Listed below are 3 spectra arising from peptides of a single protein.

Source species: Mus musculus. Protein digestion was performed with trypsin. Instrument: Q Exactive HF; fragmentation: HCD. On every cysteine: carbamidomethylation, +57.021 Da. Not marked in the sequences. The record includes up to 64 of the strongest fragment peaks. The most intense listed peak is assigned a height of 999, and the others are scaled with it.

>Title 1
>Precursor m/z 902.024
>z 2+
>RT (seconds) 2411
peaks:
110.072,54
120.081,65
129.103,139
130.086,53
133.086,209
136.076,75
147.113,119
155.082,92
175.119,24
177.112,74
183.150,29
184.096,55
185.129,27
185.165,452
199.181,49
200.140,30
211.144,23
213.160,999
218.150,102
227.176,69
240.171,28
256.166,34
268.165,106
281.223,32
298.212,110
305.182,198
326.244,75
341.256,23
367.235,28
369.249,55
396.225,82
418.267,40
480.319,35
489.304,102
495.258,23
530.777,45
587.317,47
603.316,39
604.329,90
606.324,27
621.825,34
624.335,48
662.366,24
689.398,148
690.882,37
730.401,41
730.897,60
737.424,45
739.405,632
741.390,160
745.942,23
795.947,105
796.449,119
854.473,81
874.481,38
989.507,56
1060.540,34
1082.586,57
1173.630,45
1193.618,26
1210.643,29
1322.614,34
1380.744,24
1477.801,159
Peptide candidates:
* VLLPGLQK(+100.02)LHDALSAK (0.99)
Peak assignments:
m/z 110.07: imm. H
m/z 129.10: y(1)-H2O+
m/z 130.09: y(1)-NH3+
m/z 147.11: y(1)+
m/z 155.08: int PG
m/z 183.15: int LP-CO
m/z 185.13: int AL
m/z 185.17: a(2)+
m/z 199.18: int LL-CO
m/z 200.14: y(2)-H2O+
m/z 211.14: int LP
m/z 213.16: b(2)+
m/z 218.15: y(2)+
m/z 227.18: int LL
m/z 268.17: int LPG
m/z 305.18: y(3)+
m/z 326.24: b(3)+
m/z 396.23: int PGLQ
m/z 418.27: y(4)+
m/z 480.32: b(5)+
m/z 489.30: y(5)+
m/z 604.33: y(6)+
m/z 624.34: int PGLQK(+100.02)
m/z 662.37: y(11)++
m/z 690.88: y(12)++
m/z 730.40: y(13)-H2O++
m/z 730.90: y(13)-NH3++
m/z 737.42: int PGLQK(+100.02)L
m/z 739.41: y(13)++
m/z 741.39: y(7)+
m/z 795.95: y(14)++
m/z 796.45: y(14)++ isotope
m/z 854.47: y(8)+
m/z 1082.59: y(9)+
m/z 1193.62: y(10)-NH3+
m/z 1210.64: y(10)+
m/z 1380.74: y(12)+
m/z 1477.80: y(13)+

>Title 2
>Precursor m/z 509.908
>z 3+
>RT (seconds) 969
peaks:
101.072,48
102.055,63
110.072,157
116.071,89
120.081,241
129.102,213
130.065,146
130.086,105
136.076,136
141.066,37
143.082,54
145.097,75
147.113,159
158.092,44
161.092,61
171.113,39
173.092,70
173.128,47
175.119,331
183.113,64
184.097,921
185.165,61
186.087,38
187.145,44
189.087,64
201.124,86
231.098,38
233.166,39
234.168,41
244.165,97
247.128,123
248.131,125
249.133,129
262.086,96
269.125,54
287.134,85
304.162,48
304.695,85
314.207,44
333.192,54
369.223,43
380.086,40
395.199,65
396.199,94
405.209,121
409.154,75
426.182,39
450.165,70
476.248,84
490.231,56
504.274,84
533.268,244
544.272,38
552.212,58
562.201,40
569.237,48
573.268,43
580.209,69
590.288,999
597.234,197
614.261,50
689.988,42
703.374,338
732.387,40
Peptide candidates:
* STM(+15.99)NFK(+100.02)IGGATER (0.99)
Peak assignments:
m/z 102.06: imm. E
m/z 120.08: imm. F
m/z 145.10: int AT-CO
m/z 158.09: y(1)-NH3+
m/z 161.09: a(2)+
m/z 171.11: int IG
m/z 173.09: int AT
m/z 175.12: y(1)+
m/z 186.09: int GGA
m/z 189.09: b(2)+
m/z 231.10: int TE
m/z 262.09: int M(+15.99)N
m/z 287.13: y(2)-NH3+
m/z 304.16: y(2)+
m/z 405.21: y(3)+
m/z 409.15: int M(+15.99)NF
m/z 450.17: b(4)+
m/z 476.25: y(4)+
m/z 490.23: int NFK(+100.02)
m/z 533.27: y(5)+
m/z 569.24: a(5)+
m/z 573.27: y(6)-NH3+
m/z 580.21: b(5)-NH3+
m/z 590.29: y(6)+
m/z 597.23: b(5)+
m/z 703.37: y(7)+

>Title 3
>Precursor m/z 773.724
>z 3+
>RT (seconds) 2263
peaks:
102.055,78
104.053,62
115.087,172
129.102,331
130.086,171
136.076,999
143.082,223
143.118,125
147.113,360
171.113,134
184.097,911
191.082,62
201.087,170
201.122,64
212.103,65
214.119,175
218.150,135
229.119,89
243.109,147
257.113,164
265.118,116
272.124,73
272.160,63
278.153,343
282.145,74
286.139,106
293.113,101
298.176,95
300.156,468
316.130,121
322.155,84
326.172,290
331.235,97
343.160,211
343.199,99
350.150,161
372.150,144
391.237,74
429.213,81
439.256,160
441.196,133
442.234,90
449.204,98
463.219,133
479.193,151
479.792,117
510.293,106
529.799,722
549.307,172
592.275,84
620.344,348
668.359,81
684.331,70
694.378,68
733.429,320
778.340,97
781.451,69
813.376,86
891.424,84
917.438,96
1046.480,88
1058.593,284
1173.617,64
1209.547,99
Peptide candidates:
* AAAEVNQEYGLDPK(+100.02)IASAIMK (0.99)
Peak assignments:
m/z 102.06: imm. E
m/z 104.05: imm. M
m/z 115.09: a(2)+
m/z 129.10: y(1)-H2O+
m/z 130.09: y(1)-NH3+
m/z 136.08: imm. Y
m/z 143.08: b(2)+
m/z 143.12: int GL-CO
m/z 147.11: y(1)+
m/z 171.11: int GL
m/z 201.09: int AE
m/z 201.12: int EV-CO
m/z 214.12: b(3)+
m/z 229.12: int EV
m/z 243.11: int NQ
m/z 265.12: int EY-CO
m/z 272.12: int AAE
m/z 272.16: int IAS
m/z 278.15: y(2)+
m/z 282.15: int AEV-H2O
m/z 286.14: int GLD
m/z 293.11: int EY
m/z 298.18: int PK(+100.02)-CO
m/z 300.16: int AEV
m/z 326.17: int PK(+100.02)
m/z 343.16: b(4)+
m/z 343.20: int IASA
m/z 372.15: int NQE
m/z 391.24: y(3)+
m/z 439.26: int PK(+100.02)I
m/z 441.20: int DPK(+100.02)
m/z 442.23: b(5)+
m/z 449.20: int YGLD
m/z 463.22: int EYGL
m/z 510.29: int PK(+100.02)IA
m/z 529.80: y(9)++
m/z 549.31: y(5)+
m/z 620.34: y(6)+
m/z 668.36: int PK(+100.02)IASA
m/z 684.33: b(7)+
m/z 733.43: y(7)+
m/z 813.38: b(8)+
m/z 1058.59: y(9)+
m/z 1173.62: y(10)+

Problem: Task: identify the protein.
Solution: Fumarate hydratase, mitochondrial (Fh, P97807).

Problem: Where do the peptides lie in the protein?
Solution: STMNFKIGGATER (72-84), AAAEVNQEYGLDPKIASAIMK (99-119), VLLPGLQKLHDALSAK (203-218).

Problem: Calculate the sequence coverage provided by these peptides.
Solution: 50 of 507 residues covered (10%).